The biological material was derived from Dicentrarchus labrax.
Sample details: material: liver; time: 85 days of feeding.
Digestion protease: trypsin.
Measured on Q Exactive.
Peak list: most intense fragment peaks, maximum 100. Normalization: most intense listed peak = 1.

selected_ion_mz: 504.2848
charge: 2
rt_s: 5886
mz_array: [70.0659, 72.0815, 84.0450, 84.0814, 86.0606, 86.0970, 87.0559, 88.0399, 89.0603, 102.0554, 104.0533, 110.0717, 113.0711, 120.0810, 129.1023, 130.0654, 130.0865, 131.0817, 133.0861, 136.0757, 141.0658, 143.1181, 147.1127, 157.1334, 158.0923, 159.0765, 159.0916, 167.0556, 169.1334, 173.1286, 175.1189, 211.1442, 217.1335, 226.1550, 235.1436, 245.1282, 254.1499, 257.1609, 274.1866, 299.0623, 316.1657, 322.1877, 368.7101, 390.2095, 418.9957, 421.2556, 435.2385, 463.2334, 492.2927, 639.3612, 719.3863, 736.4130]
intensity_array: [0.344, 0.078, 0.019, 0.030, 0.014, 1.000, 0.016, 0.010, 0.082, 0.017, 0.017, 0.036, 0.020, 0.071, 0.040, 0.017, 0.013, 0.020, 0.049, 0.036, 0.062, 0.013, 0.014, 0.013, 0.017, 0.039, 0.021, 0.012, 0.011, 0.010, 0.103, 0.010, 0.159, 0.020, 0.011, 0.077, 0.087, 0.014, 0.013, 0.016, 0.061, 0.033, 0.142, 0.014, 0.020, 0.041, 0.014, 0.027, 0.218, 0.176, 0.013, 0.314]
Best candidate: GTIPFAFVR
Confidence: 0.90
Calculated mass: 1006.5600 Da
Precursor error: -4.9 ppm
Bond coverage: 7 of 8
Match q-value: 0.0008
Protein match: Serine/arginine-rich splicing factor 9 (srsf9, A0A8P4KL54)
Location: 40-48
Taxon: Dicentrarchus labrax
Order taken from the database: G1-T2
Ion assignments:
y1 +R	175.12
y2 +V	274.19
y3 +F	421.26
y4 +A	492.29
y5 +F	639.36
y6 +P	736.41
y6++	368.71
b2 +GT	159.08
y1-NH3	158.09
y2-NH3	257.16
y6-NH3	719.39
b2-H2O	141.07
b3-H2O	254.15
a2	131.08
int(IP)	211.14
int(PF-CO)	217.13
int(PF)	245.13
int(PFA)	316.17
int(PFAF)	463.23
immonium P	70.07
immonium V	72.08
immonium L/I	86.10
immonium F	120.08